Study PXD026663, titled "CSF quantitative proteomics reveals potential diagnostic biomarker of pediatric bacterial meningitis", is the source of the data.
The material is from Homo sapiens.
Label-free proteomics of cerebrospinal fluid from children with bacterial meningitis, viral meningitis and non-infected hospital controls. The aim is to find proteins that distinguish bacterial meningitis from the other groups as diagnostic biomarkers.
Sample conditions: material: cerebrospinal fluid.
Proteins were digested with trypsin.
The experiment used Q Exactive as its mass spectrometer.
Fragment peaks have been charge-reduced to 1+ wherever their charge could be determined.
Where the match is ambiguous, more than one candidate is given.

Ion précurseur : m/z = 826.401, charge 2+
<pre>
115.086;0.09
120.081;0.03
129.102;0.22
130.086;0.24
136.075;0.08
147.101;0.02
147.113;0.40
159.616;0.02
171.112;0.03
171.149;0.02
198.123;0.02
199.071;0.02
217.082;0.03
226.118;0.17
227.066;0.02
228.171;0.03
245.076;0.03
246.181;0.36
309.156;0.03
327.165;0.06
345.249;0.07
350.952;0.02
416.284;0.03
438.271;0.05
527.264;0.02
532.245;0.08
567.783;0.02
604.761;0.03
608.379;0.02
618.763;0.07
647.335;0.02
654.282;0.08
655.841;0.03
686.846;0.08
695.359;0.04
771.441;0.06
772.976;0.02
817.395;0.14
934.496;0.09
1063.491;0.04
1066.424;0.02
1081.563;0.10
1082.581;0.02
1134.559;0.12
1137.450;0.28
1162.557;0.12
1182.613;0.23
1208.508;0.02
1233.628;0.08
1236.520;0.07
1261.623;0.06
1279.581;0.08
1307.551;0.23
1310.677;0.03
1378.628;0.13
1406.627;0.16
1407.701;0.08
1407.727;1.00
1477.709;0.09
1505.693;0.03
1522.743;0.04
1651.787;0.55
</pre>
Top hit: unknown
Neutral mass: 1650.787 Da